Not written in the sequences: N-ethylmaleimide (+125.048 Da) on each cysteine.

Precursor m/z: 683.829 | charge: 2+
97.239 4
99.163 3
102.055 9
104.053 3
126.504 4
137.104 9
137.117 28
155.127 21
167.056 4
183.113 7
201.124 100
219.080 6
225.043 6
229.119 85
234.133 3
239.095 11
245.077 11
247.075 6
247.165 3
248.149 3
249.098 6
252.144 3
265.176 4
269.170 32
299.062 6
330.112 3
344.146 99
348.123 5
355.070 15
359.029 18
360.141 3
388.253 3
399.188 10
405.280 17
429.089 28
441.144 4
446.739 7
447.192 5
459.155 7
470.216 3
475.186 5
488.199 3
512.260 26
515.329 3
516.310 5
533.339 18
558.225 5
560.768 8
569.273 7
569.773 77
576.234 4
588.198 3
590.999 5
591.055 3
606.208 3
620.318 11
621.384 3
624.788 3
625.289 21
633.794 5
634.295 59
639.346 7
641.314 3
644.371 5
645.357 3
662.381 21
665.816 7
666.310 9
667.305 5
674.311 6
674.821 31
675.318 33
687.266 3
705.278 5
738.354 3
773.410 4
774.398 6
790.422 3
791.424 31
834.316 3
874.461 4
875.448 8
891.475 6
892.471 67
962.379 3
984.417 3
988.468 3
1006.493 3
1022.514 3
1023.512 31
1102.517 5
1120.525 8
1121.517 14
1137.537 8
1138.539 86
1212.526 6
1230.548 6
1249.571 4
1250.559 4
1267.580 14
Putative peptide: VEDMTEEQK(+8)NK(+8)
Confidence: 0.99
Formula: C42[13C]12H91N11[15N]4O23S; Intensity explained: 80%; From protein: Stress-induced-phosphoprotein 1 (Stip1, Q9VPN5); Position in protein: 162-172; Species: Drosophila melanogaster; Order not shown by the fragments: none
Peak labels: 155.127 = y1, 269.170 = y2, 405.280 = y3, 533.339 = y4, 662.381 = y5, 791.424 = y6, 892.471 = y7, 446.739 = y7(2+), 1023.512 = y8, 512.260 = y8(2+), 1138.539 = y9, 569.773 = y9(2+), 1267.580 = y10, 634.295 = y10(2+), 229.119 = b2, 344.146 = b3, 475.186 = b4, 576.234 = b5, 705.278 = b6, 834.316 = b7, 962.379 = b8, 1212.526 = b10, 137.117 = y1-H2O, 252.144 = y2-NH3, 388.253 = y3-NH3, 515.329 = y4-H2O, 516.310 = y4-NH3, 644.371 = y5-H2O, 645.357 = y5-NH3, 773.410 = y6-H2O, 774.398 = y6-NH3, 874.461 = y7-H2O, 875.448 = y7-NH3, 1006.493 = y8-NH3, 1120.525 = y9-H2O, 1121.517 = y9-NH3, 560.768 = y9-H2O(2+), 1249.571 = y10-H2O, 1250.559 = y10-NH3, 625.289 = y10-H2O(2+), 558.225 = b5-H2O, 687.266 = b6-H2O, 201.124 = a2, 447.192 = a4, 674.821 = precursor-H2O(2+), 675.318 = precursor-NH3(2+), 219.080 = internal DM-CO, 245.077 = internal ED, 247.075 = internal DM, 265.176 = internal QK(+8), 330.112 = internal DMT-H2O, 348.123 = internal DMT, 360.141 = internal TEE, 488.199 = internal TEEQ, 102.055 = immonium E, 104.053 = immonium M

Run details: The sample material stems from Drosophila melanogaster. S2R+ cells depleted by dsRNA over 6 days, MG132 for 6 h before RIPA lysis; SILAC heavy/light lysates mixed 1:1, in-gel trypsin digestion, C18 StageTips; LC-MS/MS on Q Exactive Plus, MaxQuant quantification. Digestion of the proteins employed trypsin. Fragment spectra were generated by HCD and measured on Q Exactive Plus.